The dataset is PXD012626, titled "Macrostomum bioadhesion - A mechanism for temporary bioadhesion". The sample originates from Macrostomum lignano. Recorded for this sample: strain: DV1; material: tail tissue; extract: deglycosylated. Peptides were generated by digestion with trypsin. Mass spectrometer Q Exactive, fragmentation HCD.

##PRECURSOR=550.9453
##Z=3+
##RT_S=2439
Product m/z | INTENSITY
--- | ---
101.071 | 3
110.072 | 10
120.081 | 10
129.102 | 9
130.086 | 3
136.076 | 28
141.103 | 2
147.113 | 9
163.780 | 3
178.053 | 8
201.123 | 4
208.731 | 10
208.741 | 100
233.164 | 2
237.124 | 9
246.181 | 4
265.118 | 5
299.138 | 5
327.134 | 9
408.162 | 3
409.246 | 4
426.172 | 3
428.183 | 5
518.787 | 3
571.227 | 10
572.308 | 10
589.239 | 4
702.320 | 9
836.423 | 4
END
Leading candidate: NSHSYIITYYYVK (99%)
Modified residues: none
Molecular formula: C79H111N17O22
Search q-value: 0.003
Neutral mass: 1649.814 Da
Annotated peaks: H immonium (110.072), y1-H2O (129.102), y1-NH3 (130.086), Y immonium (136.076), y1 (147.113), y2 (246.181), b4-H2O (408.162), y3 (409.246), b4 (426.172), internal TYY (428.183), b5-H2O (571.227), y4 (572.308), b5 (589.239), b6 (702.320), y6 (836.423)